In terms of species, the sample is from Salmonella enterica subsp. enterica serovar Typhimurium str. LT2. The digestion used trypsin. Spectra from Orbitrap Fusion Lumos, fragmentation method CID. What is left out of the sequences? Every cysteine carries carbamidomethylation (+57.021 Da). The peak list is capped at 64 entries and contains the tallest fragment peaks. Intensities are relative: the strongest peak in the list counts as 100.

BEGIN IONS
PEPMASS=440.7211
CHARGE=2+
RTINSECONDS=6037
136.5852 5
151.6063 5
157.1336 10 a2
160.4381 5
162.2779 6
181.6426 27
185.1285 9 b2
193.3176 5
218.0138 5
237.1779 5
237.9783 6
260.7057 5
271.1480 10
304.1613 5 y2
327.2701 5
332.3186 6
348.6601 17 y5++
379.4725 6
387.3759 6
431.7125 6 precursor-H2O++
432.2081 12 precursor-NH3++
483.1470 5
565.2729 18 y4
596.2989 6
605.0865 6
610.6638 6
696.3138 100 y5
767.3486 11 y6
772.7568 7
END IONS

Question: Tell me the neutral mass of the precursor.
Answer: Using (m/z − 1.00728) × 2, the mass is 879.428 Da.

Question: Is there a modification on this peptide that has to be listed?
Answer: The answer is no.

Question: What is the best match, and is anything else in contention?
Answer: {"LAMNFER": "98%"}

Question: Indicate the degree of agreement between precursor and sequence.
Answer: From the calculated m/z, 440.7209, an error of +0.4 ppm follows.

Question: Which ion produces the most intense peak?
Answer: The annotation at m/z 696.3138 is y5, which stands for the last 5 residues (MNFER), charge 1+.

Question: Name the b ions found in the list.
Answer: b2.